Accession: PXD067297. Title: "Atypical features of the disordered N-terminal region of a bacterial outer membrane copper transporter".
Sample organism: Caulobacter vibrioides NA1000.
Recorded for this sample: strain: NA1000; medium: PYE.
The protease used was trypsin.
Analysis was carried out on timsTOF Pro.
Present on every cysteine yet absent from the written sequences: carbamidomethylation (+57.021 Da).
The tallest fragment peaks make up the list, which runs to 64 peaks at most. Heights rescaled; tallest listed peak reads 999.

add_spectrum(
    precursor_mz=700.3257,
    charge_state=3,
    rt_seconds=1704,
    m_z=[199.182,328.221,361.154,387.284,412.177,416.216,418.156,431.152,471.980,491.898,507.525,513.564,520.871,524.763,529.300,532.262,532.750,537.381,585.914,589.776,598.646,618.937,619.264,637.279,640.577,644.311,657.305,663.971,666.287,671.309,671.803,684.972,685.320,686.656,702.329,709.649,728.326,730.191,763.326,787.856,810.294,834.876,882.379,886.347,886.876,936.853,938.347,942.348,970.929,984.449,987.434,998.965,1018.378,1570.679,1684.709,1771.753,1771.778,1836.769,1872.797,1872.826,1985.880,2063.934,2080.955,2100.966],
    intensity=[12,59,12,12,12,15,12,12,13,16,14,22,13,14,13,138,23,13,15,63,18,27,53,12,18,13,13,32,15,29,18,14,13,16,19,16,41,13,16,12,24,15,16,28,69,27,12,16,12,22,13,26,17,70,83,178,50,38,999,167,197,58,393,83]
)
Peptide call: ILTSNDNYDPDRIEYDR
Estimated probability: 0.99
Modified residues: none
Monoisotopic mass: 2097.9603 Da
Mass error: -2.4 ppm
Share of listed intensity explained: 55%
Cleavages seen: 9 of 16
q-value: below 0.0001
Source protein: Outer membrane protein assembly factor BamA (bamA, A0A0H3C9L0)
Location: 222-238
Neutral mass: 2097.955 Da
Explained peaks:
ion	m/z
a2+	199.182
b3+	328.221
int LTSN	416.216
int TSND	418.156
int SNDN	431.152
b5+	529.300
y8++	532.262
y9++	589.776
y10++	671.309
y11++	728.326
y16-H2O++	984.449
y12+	1570.679
y13+	1684.709
y14+	1771.753
y15+	1872.797
y16+	1985.880